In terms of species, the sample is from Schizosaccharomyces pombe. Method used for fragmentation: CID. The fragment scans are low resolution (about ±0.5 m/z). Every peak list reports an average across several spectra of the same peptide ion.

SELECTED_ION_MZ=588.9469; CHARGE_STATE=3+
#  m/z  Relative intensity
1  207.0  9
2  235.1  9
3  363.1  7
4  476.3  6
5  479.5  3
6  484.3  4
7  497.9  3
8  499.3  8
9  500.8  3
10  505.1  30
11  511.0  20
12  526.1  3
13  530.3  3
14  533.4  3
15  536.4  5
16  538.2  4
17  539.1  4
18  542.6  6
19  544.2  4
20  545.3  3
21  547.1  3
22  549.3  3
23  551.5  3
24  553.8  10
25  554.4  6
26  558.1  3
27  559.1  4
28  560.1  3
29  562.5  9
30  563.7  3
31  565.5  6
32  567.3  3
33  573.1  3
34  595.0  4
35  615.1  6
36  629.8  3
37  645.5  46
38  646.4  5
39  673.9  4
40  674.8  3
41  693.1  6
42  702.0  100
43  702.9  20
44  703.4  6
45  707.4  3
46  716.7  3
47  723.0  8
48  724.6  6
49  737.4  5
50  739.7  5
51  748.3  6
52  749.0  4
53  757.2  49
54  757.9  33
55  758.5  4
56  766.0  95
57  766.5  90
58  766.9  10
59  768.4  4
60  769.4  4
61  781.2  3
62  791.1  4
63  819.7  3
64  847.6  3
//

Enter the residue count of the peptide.
Residue count: 15.

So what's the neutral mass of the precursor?
The value is 1763.819 Da, the product of (m/z − 1.00728) and 3.

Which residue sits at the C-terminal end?
That is lysine (K).

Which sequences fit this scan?
- AYQLTPEFMAAHEEK (prob. 99%)

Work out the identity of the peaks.
y12²⁺ (702.0) | y13²⁺ (766.0) | y11²⁺ (645.5) | y13³⁺ (511.0) | a2 (207.0) | b2 (235.1) | b3 (363.1) | b4 (476.3)